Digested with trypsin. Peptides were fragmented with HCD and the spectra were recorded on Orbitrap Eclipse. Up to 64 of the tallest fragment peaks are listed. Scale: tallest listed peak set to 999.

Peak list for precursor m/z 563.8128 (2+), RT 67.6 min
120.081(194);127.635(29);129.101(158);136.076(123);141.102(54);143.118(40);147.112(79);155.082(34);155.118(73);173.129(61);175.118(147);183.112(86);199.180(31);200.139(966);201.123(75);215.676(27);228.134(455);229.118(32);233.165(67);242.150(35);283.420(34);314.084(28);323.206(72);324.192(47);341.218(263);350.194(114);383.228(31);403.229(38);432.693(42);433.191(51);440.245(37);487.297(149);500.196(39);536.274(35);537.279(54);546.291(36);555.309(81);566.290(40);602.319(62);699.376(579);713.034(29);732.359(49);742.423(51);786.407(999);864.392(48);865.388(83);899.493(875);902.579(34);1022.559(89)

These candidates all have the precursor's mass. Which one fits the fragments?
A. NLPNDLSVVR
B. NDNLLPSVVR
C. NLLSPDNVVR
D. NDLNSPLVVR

Option C, NLLSPDNVVR. Per candidate, the matched b and y ions number 3 for A, 1 for B, 9 for C and 1 for D.

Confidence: 0.99
Annotated peaks:
173.129 internal-LS-CO
175.118 y1
183.112 internal-LS-H2O
200.139 a2
201.123 internal-LS
228.134 b2
323.206 b3-H2O
324.192 b3-NH3
341.218 b3
350.194 y6++
487.297 y4
602.319 y5
699.376 y6
786.407 y7
899.493 y8